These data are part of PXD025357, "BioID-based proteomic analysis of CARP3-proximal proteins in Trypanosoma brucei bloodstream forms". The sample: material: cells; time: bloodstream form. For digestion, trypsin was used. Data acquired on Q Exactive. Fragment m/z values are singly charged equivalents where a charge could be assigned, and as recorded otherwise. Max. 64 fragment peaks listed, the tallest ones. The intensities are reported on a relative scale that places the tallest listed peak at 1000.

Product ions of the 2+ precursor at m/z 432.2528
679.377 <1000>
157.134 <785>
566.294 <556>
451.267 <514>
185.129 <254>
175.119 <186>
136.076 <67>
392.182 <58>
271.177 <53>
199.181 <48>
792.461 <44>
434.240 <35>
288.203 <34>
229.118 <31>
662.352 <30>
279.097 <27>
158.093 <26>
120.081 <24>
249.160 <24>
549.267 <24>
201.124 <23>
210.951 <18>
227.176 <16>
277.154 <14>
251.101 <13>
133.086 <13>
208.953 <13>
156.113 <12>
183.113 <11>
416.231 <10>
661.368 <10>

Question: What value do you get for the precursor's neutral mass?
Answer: Evaluating 2 × (m/z − 1.00728) gives 862.491 Da.

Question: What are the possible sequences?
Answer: ALLDYLR - almost certain

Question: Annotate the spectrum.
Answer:
| m/z | ion |
|---|---|
| 175.12 | y1+ |
| 288.20 | y2+ |
| 451.27 | y3+ |
| 566.29 | y4+ |
| 679.38 | y5+ |
| 792.46 | y6+ |
| 185.13 | b2+ |
| 158.09 | y1-NH3+ |
| 271.18 | y2-NH3+ |
| 434.24 | y3-NH3+ |
| 549.27 | y4-NH3+ |
| 661.37 | y5-H2O+ |
| 662.35 | y5-NH3+ |
| 157.13 | a2+ |
| 199.18 | LL-CO internal |
| 201.12 | LD-CO internal |
| 227.18 | LL internal |
| 229.12 | LD internal |
| 249.16 | YL-CO internal |
| 251.10 | DY-CO internal |
| 277.15 | YL internal |
| 279.10 | DY internal |
| 392.18 | LDY internal |
| 136.08 | Imm-Y |

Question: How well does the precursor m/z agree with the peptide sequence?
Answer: The calculated value is m/z 432.2529, and the resulting error is -0.2 ppm.

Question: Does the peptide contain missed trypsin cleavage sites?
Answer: The peptide contains none.